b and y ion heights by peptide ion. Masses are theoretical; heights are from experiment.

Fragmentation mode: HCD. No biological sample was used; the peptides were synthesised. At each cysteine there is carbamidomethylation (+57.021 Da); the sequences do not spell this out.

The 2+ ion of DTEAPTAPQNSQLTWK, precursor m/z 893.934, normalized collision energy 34
147.113 420 y1
217.082 138 b2
333.192 491 y2
346.124 230 b3
417.162 71 b4
434.240 81 y3
547.324 78 y4
551.288 130 y9++
685.857 177 y12++
762.414 106 y6
1101.569 999 y9
1172.606 143 y10
1273.654 91 y11
1370.706 328 y12

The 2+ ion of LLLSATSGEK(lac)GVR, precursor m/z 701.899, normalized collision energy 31
175.119 999 y1
227.175 990 b2
274.187 23 y2
331.209 72 y3
340.259 70 b3
359.198 145 y6++
427.292 49 b4
453.238 25 y8++
488.757 19 y9++
498.329 28 b5
531.325 79 y4
532.273 10 y10++
565.309 15 b11++
614.843 11 b12++
717.389 221 y6
804.421 281 y7
905.469 383 y8
976.506 301 y9
1063.538 413 y10
1176.622 357 y11
1289.706 20 y12

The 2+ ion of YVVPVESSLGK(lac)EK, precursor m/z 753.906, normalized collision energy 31
147.113 710 y1
263.139 999 b2
362.207 73 b3
459.260 16 b4
533.293 103 y4
573.306 408 y10++
622.840 59 y11++
646.377 33 y5
733.409 104 y6
820.441 141 y7
949.484 270 y8
1031.541 11 b10
1048.552 125 y9
1145.605 936 y10
1244.673 27 y11

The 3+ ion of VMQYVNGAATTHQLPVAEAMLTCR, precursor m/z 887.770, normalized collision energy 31
175.119 599 y1
231.116 500 b2
275.144 17 y4++
335.150 110 y2
359.175 846 b3
376.183 145 y6++
436.197 167 y3
476.223 6 y8++
522.238 307 b4
549.281 113 y4
574.284 39 y10++
621.307 48 b5
637.303 35 b12++
680.322 211 y5
694.855 18 y12++
751.359 202 y6
757.875 21 b14++
763.384 27 y13++
792.371 41 b7
813.908 49 y14++
863.408 72 b8
864.432 79 y15++
880.402 190 y7
891.454 68 b17++
899.951 137 y16++
935.469 82 y17++
951.439 223 y8
955.975 19 b18++
963.980 130 y18++
1021.001 475 y19++
1050.507 114 y9
1070.536 452 y20++
1113.556 19 b21++
1147.560 999 y10
1152.067 183 y21++
1216.096 29 y22++
1260.644 182 y11
1273.599 139 b12
1281.617 39 y23++
1388.703 65 y12
1401.658 23 b13
1514.742 21 b14
1525.761 21 y13
1626.809 4 y14
1869.931 13 y17

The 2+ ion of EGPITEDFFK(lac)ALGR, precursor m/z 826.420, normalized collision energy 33
175.119 999 y1
187.071 192 b2
232.140 363 y2
284.124 385 b3
345.224 144 y3
416.262 490 y4
616.378 269 y5
763.446 218 y6
910.515 360 y7
1025.542 469 y8
1154.584 598 y9
1255.632 541 y10
1465.769 127 y12

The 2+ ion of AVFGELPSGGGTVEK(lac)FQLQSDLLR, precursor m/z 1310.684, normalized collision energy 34
171.113 311 b2
175.119 587 y1
288.203 184 y2
318.181 258 b3
375.203 334 b4
401.287 974 y3
504.245 706 b5
516.314 237 y4
603.346 682 y5
617.329 212 b6
714.382 134 b7
731.405 681 y6
844.489 725 y7
945.486 47 b18++
972.547 707 y8
1002.523 195 y18++
1059.066 49 y19++
1119.616 999 y9
1319.732 608 y10
1448.774 599 y11
1547.843 243 y12
1648.891 110 y13
1705.912 157 y14
1762.933 132 y15
1819.955 149 y16
1889.964 51 b18
1906.987 133 y17

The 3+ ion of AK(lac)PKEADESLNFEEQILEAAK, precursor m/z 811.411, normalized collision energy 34
147.113 552 y1
218.150 480 y2
249.158 68 b4++
289.187 524 y3
369.213 97 b3
418.230 674 y4
514.748 77 b9++
531.314 728 y5
626.351 144 b5
644.398 427 y6
772.456 326 y7
901.499 999 y8
941.457 300 b8
1028.490 640 b9
1030.542 730 y9
1141.573 283 b10
1143.560 102 b20++
1177.610 410 y10
1255.616 375 b11
1291.653 352 y11

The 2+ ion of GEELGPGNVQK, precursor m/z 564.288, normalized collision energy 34
147.113 135 y1
187.071 811 b2
275.171 150 y2
316.114 469 b3
321.682 92 y6++
350.193 53 y7++
374.240 83 y3
406.735 9 y8++
429.198 21 b4
471.256 16 y9++
486.219 19 b5
488.283 57 y4
545.304 84 y5
642.357 569 y6
699.378 999 y7
812.462 287 y8
853.405 9 b9
941.505 106 y9

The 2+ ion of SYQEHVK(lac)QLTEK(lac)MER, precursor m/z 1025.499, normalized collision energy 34
175.119 224 y1
251.103 77 b2
304.162 49 y2
379.161 135 b3
435.202 81 y3
508.204 67 b4
635.318 139 y4
645.263 415 b5
744.331 307 b6
764.361 61 y5
771.901 296 y11++
836.422 54 y12++
865.408 287 y6
944.447 114 b7
978.492 245 y7
1072.506 90 b8
1106.551 415 y8
1185.590 83 b9
1306.667 999 y9
1405.736 438 y10
1542.794 206 y11
1671.837 59 y12